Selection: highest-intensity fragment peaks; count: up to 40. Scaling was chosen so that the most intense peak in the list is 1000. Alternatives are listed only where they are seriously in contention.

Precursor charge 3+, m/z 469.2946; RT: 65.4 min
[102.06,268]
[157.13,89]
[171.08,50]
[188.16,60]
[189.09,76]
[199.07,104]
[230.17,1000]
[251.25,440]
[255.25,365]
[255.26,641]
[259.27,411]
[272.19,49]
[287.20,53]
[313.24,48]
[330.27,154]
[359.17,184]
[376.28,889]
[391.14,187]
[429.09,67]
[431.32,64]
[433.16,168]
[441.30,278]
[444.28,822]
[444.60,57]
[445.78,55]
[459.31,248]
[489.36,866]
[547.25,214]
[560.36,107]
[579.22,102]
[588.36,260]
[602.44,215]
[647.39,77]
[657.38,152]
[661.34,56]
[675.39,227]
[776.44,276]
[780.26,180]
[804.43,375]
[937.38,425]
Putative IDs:
#1 K(tmt)TESELLK(tmt) (0.95)
Calculated monoisotopic mass: 1404.8594 Da | Error: +1.8 ppm | Share of listed intensity explained: 53% | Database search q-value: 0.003 | Organism: Cyprinodon variegatus
Marked peaks: 376.28: y1, 489.36: y2, 602.44: y3, 459.31: b2, 588.36: b3, 675.39: b4, 804.43: b5, 441.30: b2-H2O, 657.38: b4-H2O, 330.27: a1, 431.32: a2, 560.36: a3, 647.39: a4, 776.44: a5, 102.06: Imm-E, 230.17: whole tag

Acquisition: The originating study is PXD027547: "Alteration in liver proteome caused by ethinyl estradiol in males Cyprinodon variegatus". Organism(s): Cyprinodon variegatus. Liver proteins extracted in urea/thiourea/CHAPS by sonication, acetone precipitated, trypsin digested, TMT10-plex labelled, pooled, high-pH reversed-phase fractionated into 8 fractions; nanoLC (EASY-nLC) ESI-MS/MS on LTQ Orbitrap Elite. Sample details: run type: fraction series; material: liver; sex: male; TMT mix: 5 ethinyl estradiol 100 ng/L pools and 5 solvent control (DMSO) pools; time: 7 days exposure. Digestion enzyme: trypsin. Acquired on LTQ Orbitrap Elite.